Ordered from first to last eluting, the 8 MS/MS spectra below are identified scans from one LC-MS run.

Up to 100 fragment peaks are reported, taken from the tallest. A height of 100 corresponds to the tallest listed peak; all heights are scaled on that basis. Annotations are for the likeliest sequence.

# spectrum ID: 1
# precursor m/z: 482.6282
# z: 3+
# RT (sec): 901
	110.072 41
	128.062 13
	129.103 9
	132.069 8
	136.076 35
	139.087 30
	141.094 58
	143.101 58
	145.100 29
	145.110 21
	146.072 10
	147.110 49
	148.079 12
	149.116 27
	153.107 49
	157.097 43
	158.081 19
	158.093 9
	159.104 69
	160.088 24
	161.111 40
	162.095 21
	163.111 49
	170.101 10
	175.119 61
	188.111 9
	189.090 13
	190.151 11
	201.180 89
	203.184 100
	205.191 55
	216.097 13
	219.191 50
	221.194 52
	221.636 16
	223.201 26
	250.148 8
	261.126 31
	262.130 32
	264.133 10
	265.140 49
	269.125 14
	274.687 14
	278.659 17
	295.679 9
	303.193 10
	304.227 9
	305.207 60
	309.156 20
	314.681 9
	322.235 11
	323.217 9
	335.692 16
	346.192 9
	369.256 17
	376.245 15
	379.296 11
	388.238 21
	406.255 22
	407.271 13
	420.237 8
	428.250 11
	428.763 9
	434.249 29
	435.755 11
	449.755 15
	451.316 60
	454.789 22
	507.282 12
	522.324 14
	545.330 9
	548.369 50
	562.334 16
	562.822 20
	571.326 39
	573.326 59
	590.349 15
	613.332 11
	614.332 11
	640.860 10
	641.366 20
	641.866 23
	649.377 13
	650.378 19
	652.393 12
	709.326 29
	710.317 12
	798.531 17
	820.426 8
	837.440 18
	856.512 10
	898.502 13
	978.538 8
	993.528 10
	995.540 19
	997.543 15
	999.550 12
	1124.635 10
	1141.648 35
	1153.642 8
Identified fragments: y2++ at 274.687, b2++ at 295.679, b3-NH3++ at 335.692, a1 at 406.255, y5++ at 428.763, b1 at 434.249, b5++ at 449.755, y1 at 451.316, y2 at 548.369, b2-NH3 at 573.326, b2 at 590.349, y5 at 856.512, b5 at 898.502, b6-NH3 at 978.538, b6 at 995.540
Putative peptide: (+304.21)-ERPPNPK(+304.21)
Reliability: 0.85
Other possibilities: something unlisted (prob. 0.15)
Formula: C50[13C]14H108N18[15N]2O17; Precursor neutral mass: 1444.863 Da; Residues whose order the peaks leave open: P3-N5

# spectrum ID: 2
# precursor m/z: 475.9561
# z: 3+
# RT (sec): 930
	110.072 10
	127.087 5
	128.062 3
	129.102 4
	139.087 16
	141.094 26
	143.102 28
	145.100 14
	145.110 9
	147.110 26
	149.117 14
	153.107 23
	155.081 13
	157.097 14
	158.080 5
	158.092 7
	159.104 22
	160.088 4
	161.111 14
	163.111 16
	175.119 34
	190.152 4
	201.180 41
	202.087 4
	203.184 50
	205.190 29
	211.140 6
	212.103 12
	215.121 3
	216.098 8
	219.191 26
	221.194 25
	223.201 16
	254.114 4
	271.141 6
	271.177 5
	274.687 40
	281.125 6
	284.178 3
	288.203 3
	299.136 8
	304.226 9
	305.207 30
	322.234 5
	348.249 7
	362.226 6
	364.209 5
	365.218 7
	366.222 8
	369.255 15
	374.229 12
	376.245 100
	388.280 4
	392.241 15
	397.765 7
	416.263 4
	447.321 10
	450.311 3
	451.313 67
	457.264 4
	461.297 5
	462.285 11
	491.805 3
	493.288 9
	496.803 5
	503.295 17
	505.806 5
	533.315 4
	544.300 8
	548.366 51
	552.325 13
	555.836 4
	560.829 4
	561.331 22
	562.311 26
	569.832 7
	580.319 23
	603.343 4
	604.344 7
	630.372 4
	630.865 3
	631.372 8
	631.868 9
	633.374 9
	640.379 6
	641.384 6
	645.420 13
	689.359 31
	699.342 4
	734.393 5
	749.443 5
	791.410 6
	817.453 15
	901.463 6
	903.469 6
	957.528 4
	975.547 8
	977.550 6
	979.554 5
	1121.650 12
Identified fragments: y1-NH3 at 158.092, y1 at 175.119, y2-NH3 at 271.177, y2 at 288.203, b1++ at 369.255, b2++ at 397.765, y3 at 416.263, b3++ at 462.285, b4-H2O++ at 496.803, y4 at 503.295, b4++ at 505.806, b5-H2O++ at 560.829, b5-NH3++ at 561.331, b5++ at 569.832, y6 at 689.359, b5-NH3 at 1121.650
Putative peptide: (+304.21)-K(+304.21)GESQLR
Reliability: 0.90
Formula: C47[13C]14H108N18[15N]2O18; Precursor neutral mass: 1424.846 Da; Residues whose order the peaks leave open: none

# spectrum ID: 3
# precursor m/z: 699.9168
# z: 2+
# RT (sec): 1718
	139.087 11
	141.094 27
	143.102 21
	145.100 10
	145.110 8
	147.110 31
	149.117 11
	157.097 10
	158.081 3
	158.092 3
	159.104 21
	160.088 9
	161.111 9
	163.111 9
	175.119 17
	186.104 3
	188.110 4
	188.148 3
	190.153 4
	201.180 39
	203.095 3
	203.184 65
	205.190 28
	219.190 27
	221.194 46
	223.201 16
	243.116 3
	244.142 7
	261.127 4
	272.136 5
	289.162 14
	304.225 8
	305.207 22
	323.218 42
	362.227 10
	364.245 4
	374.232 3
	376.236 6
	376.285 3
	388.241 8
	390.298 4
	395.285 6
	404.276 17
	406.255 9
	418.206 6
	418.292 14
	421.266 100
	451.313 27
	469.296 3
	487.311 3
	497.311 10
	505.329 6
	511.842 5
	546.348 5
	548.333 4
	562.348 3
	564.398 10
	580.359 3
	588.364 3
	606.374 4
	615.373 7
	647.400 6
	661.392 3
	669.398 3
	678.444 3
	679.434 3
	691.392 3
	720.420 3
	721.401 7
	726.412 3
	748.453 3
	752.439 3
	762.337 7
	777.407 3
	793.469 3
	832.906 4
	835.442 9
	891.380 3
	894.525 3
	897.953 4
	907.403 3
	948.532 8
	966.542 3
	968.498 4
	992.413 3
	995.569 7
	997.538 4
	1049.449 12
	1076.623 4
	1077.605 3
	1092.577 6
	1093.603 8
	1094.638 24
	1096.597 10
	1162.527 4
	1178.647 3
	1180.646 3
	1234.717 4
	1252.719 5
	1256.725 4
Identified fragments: a1 at 376.285, b1 at 404.276, y1 at 451.313, b3 at 548.333, y2-H2O at 562.348, y2 at 580.359, b4 at 647.400, b5 at 748.453, y4 at 752.439, b7 at 948.532, y7 at 995.569
Putative peptide: (+304.21)-VSGVTAEK(+304.21)
Reliability: 0.90
Formula: C47[13C]14H107N15[15N]2O19; Precursor neutral mass: 1397.819 Da; Residues whose order the peaks leave open: S2-G3

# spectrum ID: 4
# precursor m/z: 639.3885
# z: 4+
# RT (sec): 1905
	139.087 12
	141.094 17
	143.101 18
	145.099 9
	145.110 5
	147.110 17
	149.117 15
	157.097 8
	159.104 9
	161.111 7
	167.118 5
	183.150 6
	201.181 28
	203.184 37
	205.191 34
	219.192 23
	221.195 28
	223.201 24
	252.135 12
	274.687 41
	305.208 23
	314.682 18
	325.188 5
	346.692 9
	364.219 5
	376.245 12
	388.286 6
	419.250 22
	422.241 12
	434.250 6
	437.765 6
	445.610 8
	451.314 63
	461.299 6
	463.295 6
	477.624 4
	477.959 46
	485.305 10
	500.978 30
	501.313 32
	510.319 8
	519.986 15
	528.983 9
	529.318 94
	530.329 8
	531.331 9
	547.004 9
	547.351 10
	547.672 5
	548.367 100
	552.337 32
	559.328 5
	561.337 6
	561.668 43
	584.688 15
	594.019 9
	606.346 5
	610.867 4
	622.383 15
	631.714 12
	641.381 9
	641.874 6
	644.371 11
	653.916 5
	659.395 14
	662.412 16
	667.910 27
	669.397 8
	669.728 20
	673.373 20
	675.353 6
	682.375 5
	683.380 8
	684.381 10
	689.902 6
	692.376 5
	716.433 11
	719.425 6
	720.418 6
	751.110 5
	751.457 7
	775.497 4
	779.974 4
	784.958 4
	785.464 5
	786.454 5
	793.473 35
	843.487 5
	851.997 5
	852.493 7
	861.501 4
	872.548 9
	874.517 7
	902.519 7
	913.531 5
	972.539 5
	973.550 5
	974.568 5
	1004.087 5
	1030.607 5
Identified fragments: int. PPG at 252.135, y2++ at 274.687, int. PIN at 325.188, b3++ at 346.692, b1 at 376.245, int. PPIN at 422.241, b6+++ at 445.610, y1 at 451.314, b7+++ at 477.959, y6++ at 485.305, b9+++ at 529.318, y2 at 548.367, b10+++ at 561.668, b11+++ at 594.019, y9++ at 610.867, b12+++ at 631.714, b6-NH3++ at 659.395, y3 at 662.412, b6++ at 667.910, b13+++ at 669.728, b3-NH3 at 675.353, b3 at 692.376, b7++ at 716.433, y4 at 775.497, b9-NH3++ at 784.958, b9-NH3++ 13C at 785.464, b9++ at 793.473, y5 at 872.548, a5 at 874.517, b5 at 902.519, b13++ at 1004.087
Putative peptide: (+304.21)-AC(+57.02)RPIK(+304.21)PPGPPINPK(+304.21)
Reliability: 0.99
Formula: C95[13C]21H196N31[15N]3O27S; Precursor neutral mass: 2553.525 Da; Residues whose order the peaks leave open: C2-R3, P4-I5, P8-G9

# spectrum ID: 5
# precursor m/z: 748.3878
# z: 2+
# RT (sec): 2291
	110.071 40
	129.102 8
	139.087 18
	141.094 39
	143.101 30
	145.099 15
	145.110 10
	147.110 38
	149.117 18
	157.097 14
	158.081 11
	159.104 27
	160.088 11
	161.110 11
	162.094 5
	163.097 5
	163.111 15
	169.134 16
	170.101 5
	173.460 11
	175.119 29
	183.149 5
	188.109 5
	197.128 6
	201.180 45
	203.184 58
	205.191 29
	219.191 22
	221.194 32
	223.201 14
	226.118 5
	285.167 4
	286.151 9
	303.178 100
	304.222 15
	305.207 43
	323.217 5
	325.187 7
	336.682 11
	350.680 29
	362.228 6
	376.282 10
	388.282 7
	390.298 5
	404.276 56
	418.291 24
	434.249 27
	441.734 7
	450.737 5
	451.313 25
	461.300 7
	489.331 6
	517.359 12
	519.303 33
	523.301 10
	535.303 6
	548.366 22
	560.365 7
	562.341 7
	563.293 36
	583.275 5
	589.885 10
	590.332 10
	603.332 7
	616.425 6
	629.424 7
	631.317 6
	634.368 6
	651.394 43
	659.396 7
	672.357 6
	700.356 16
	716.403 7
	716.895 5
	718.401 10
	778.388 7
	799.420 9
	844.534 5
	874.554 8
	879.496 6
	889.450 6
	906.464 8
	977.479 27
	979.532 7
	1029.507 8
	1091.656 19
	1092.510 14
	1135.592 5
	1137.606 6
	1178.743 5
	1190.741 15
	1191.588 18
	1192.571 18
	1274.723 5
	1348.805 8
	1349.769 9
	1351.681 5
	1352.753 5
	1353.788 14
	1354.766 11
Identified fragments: y1 at 175.119, y2-H2O at 285.167, y2-NH3 at 286.151, y2 at 303.178, a1 at 376.282, b1 at 404.276, b2 at 519.303, a3 at 562.341, y6 at 631.317, b4 at 718.401, y7 at 778.388, y9 at 977.479, b7 at 979.532, y10 at 1092.510
Putative peptide: (+304.21)-VDAQFGGVDQR
Reliability: 0.99
Formula: C57[13C]7H102N19[15N]O21; Precursor neutral mass: 1494.761 Da; Residues whose order the peaks leave open: A3-Q4, V8-D9

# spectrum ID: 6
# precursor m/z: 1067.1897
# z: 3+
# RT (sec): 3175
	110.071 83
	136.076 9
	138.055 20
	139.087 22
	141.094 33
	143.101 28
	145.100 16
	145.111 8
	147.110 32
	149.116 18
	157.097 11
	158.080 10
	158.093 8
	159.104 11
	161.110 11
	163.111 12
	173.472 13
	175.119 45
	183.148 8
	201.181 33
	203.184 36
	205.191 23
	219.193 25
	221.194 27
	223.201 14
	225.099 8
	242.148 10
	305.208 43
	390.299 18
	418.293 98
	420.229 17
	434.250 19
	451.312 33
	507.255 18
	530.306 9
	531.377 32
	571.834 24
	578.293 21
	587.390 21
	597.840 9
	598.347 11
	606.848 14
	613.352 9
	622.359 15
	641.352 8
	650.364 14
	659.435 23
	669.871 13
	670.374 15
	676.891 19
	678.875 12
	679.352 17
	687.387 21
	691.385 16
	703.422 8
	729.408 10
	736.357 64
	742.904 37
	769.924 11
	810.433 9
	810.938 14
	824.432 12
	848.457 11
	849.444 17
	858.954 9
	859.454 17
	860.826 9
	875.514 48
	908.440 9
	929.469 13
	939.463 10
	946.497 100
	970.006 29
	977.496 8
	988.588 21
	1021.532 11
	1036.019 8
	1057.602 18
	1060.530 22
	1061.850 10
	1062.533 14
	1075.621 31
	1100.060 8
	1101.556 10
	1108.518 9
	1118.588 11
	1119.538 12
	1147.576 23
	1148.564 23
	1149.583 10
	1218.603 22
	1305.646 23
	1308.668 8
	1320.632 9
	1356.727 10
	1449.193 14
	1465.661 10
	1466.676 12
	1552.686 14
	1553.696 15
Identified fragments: imm. H at 110.071, imm. Y at 136.076, y1-NH3 at 158.093, y1 at 175.119, int. SH at 225.099, int. LQ at 242.148, a1 at 390.299, b1 at 418.293, y5 at 507.255, b2 at 531.377, y6 at 578.293, b8-H2O++ at 597.840, b8-NH3++ at 598.347, b8++ at 606.848, b9-H2O++ at 641.352, b9++ at 650.364, b3 at 659.435, b10-H2O++ at 669.871, b10-NH3++ at 670.374, b10++ at 678.875, y8 at 736.357, b11++ at 742.904, b12++ at 824.432, y9 at 849.444, b13-H2O++ at 858.954, b13-NH3++ at 859.454, b5 at 875.514, y10-NH3 at 929.469, b14-NH3++ at 939.463, y10 at 946.497, b6 at 988.588, b7-H2O at 1057.602, y11 at 1060.530, b7 at 1075.621, y12 at 1147.576, y13 at 1218.603, y14 at 1305.646, b10 at 1356.727, y15 at 1465.661, y15 13C at 1466.676, y16 at 1552.686, y16 13C at 1553.696
Putative peptide: (+304.21)-ILQTDLSHSGQYSC(+57.02)SASNPLGTASSSAR
Reliability: 0.99
Formula: C125[13C]7H215N40[15N]O49S; Precursor neutral mass: 3198.547 Da; Residues whose order the peaks leave open: T4-D5, G21-T22, S24-A27

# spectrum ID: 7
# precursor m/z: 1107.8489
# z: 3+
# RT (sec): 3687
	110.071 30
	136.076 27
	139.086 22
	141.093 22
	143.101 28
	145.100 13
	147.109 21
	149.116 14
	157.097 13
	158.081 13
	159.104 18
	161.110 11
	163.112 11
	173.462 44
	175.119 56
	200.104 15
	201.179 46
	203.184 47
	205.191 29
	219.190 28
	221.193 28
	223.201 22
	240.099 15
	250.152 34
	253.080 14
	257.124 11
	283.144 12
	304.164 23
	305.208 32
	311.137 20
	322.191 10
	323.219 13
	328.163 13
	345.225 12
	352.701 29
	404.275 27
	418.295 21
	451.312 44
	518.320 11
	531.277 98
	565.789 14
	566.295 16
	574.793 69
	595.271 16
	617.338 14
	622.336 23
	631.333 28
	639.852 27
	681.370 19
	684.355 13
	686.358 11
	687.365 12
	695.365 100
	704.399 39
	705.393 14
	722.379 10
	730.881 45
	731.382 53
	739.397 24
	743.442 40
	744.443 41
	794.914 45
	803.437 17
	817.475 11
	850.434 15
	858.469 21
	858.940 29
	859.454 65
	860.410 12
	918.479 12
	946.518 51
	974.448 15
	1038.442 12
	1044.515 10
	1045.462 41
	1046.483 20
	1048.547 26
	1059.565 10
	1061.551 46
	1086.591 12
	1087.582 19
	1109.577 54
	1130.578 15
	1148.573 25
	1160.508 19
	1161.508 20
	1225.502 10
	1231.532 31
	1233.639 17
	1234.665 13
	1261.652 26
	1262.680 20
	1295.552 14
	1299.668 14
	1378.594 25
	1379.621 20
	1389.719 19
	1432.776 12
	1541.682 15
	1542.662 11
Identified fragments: imm. Y at 136.076, y1 at 175.119, b3++ at 352.701, b6++ at 531.277, b7-H2O++ at 565.789, b7-H2O++ 13C at 566.295, b7++ at 574.793, y4 at 595.271, b8-H2O++ at 622.336, b8++ at 631.333, b9-H2O++ at 686.358, b3-NH3 at 687.365, b9++ at 695.365, b3 at 704.399, b10-NH3++ at 722.379, b10++ at 730.881, b10++ 13C at 731.382, b11++ at 794.914, b4 at 817.475, b12-NH3++ at 850.434, b12++ at 858.940, b5 at 946.518, y8 at 1038.442, b6-NH3 at 1044.515, y9-CH4SO at 1045.462, b6 at 1061.551, b7-H2O at 1130.578, b7 at 1148.573, y11-CH4SO at 1231.532, b8 at 1261.652, y11 at 1295.552, y12-CH4SO at 1378.594, b9 at 1389.719
Putative peptide: (+304.21)-RQDLEDSLQAQQYFADANEAESWM(+15.99)R
Reliability: 0.98
Formula: C134[13C]7H213N40[15N]O50S; Source protein: Spectrin alpha chain, non-erythrocytic 1 (SPTAN1, A0A0B8RZ36); Protein positions: 883-907; Precursor neutral mass: 3320.525 Da; Residues whose order the peaks leave open: R1-D3, Y13-F14, A15-A17, N18-E21, S22-M24

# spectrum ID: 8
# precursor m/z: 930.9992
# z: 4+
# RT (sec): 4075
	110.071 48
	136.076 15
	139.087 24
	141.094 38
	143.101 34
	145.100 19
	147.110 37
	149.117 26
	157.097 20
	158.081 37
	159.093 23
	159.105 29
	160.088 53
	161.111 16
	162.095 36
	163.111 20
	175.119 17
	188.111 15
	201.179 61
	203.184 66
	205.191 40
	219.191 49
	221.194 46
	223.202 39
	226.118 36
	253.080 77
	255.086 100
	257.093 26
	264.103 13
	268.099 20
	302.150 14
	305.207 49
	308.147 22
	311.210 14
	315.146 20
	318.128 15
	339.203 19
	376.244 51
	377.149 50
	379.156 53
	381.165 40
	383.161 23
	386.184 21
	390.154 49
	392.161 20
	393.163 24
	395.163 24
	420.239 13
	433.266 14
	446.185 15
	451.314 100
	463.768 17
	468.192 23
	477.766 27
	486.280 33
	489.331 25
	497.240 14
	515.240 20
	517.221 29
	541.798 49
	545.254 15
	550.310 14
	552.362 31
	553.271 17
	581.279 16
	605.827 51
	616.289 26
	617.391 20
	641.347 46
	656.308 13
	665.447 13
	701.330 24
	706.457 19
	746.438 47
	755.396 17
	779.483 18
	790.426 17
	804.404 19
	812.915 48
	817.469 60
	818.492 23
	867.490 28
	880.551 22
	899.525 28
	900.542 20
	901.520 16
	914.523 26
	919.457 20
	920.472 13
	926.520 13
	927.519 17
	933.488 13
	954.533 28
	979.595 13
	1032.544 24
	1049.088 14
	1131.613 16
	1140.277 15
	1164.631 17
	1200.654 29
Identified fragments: imm. H at 110.071, b1 at 376.244, y1 at 451.314, b6++ at 477.766, b2 at 489.331, b7++ at 541.798, y2 at 552.362, b8++ at 605.827, b3 at 617.391, b9++ at 641.347, y3 at 665.447, y7++ at 706.457, b4 at 746.438, b11++ at 755.396, b12-NH3++ at 804.404, b12++ at 812.915, b5 at 817.469, y5 at 880.551, precursor-H2O++++ at 926.520, b14++ at 933.488, b6 at 954.533, y6 at 979.595, y13++ at 1049.088
Putative peptide: (+304.21)-ALQEAHQQALDDLQAEEDK(+304.21)VNTLTK(+304.21)
Reliability: 0.99
Formula: C139[13C]21H266N43[15N]3O54; Precursor neutral mass: 3719.968 Da; Residues whose order the peaks leave open: L10-D11, L13-Q14, A15-D18, N21-T22

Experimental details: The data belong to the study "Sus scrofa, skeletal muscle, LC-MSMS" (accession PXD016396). The origin of the sample is Sus scrofa domesticus. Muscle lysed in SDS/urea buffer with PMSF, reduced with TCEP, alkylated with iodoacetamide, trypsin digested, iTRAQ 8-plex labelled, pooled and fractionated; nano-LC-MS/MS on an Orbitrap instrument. Experimental condition: run type: fraction series; strain: Duroc x Landrace x Large White crossbred; material: longissimus dorsi skeletal muscle; multiplexed diets: control (1.31% lysine), lysine deficiency (0.83% lysine), lysine rescue, pooled reference; fraction: 10. The enzyme used for digestion was trypsin. MS instrument: Orbitrap Fusion | fragmentation: HCD.